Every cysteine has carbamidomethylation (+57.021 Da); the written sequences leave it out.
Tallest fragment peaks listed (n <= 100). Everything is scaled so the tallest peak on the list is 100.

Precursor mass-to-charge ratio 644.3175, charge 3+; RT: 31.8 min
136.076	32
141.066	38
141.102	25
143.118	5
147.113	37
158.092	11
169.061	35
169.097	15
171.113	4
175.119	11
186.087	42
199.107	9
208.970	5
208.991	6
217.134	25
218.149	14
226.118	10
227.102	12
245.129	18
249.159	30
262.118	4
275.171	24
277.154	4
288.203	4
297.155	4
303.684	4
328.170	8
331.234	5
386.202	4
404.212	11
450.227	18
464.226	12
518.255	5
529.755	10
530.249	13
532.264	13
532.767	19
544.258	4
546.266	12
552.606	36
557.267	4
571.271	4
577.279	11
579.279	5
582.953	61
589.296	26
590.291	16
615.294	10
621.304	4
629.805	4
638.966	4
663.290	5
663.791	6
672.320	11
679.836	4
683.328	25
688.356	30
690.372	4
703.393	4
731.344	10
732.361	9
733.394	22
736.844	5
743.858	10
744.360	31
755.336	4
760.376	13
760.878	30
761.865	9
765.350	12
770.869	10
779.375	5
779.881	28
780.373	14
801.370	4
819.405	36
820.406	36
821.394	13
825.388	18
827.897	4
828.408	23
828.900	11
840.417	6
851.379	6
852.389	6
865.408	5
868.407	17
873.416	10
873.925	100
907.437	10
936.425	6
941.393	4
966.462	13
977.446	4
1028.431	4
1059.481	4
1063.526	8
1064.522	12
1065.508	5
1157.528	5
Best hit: ANPEYRHPFMVANEGAK
Conf.: 0.99
Modified residues: none; Share of listed intensity explained: 34%; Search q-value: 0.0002; Precursor neutral mass: 1929.931 Da; Order not shown by the fragments: A1-N2, P3-E4, Y5-R6
Fragment ions:
mz,ion
136.08,immonium Y
147.11,y1+
158.09,a2+
169.06,b2-NH3+
186.09,b2+
218.15,y2+
275.17,y3+
386.20,y4-H2O+
404.21,y4+
518.26,y5+
532.26,y10++
546.27,int PEYR
589.30,y6+
683.33,int PEYRH
688.36,y7+
731.34,b6+
760.38,y13++
780.37,int PEYRHP
819.41,y8+
820.41,y8+ isotope
851.38,b7-NH3+
852.39,b7-NH3+ isotope
868.41,b7+
873.42,y15++
966.46,y9+
1063.53,y10+

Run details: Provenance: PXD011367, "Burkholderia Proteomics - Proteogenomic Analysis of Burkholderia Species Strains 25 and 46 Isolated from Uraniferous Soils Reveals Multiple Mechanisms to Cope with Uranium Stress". The analysed material came from Burkholderia sp. H5.7(2011). Experimental condition: strain: SRS-46; genome: SAMN08567954; material: cells; treatment: uranyl nitrate; dose: 1000 µM uranium; time: 1 day; medium: 4 M medium with 0.04% yeast extract. The protein sample was treated with trypsin for digestion. Instrument used: Q Exactive.